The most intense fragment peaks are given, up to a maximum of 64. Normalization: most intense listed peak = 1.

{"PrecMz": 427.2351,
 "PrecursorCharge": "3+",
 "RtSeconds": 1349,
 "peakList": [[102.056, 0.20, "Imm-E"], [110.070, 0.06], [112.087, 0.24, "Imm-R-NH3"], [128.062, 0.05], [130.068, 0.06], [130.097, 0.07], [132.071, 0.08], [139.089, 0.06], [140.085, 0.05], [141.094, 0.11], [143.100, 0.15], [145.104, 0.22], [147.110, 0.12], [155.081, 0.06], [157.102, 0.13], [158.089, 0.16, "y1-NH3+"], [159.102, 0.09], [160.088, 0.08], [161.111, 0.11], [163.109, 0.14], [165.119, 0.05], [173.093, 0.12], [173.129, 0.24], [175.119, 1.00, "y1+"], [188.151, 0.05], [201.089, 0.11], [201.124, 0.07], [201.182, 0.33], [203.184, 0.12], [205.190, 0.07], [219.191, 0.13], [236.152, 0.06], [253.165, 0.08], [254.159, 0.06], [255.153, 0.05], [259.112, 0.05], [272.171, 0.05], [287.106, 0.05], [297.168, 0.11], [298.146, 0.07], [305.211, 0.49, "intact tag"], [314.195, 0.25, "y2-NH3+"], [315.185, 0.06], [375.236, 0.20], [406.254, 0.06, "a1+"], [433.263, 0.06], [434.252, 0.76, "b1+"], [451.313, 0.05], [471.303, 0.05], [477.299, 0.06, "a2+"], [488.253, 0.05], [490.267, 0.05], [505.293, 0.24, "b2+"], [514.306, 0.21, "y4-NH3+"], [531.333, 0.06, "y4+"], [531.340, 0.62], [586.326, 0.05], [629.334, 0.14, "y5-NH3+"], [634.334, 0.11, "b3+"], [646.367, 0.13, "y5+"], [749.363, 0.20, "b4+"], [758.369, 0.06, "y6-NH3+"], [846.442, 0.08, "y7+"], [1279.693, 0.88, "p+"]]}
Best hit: (+304.21)-EAEDSLRR, secure
Molecular formula: C45[13C]7H90N17[15N]O19; Precursor mass error: -0.0 ppm; Intensity explained: 53%; Backbone bonds with an ion: 5 of 7; From protein: Asparagine--tRNA ligase, cytoplasmic (NARS1, O43776)

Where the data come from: The sample was obtained from Homo sapiens. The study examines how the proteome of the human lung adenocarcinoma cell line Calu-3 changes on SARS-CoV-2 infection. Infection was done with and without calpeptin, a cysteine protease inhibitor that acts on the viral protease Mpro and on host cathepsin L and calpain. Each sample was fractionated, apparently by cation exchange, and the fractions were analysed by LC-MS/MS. Experimental condition: strain: Calu-3; material: cells. Digestion: trypsin. Spectra were acquired on TripleTOF 5600.